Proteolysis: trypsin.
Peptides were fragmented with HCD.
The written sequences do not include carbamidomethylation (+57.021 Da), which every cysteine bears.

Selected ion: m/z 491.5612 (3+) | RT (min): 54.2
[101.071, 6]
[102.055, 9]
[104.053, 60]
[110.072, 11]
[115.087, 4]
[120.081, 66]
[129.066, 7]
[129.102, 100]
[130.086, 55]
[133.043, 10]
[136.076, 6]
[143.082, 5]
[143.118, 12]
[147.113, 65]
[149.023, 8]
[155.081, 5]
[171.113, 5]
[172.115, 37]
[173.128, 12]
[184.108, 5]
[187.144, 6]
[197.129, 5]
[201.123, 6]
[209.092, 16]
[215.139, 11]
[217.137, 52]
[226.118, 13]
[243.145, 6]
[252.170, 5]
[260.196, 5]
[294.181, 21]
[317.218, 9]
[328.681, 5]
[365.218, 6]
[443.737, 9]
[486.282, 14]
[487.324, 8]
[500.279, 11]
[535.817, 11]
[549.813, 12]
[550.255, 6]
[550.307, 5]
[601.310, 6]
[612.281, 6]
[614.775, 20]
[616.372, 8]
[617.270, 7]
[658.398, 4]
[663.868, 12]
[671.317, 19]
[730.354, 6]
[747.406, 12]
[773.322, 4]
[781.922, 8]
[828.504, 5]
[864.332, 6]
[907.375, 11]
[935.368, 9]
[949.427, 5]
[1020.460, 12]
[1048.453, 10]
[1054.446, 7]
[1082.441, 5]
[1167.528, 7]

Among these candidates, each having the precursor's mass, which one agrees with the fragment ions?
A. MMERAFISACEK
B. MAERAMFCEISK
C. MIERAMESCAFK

The answer is C.

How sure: confident
Peak assignments:
147.113 → y1
294.181 → y2
365.218 → y3
612.281 → y5
550.255 → y9++
614.775 → y10++
671.317 → y11++
601.310 → b5
129.102 → y1-H2O
130.086 → y1-NH3
217.137 → a2
102.055 → E immonium
104.053 → M immonium
120.081 → F immonium
133.043 → C(cam) immonium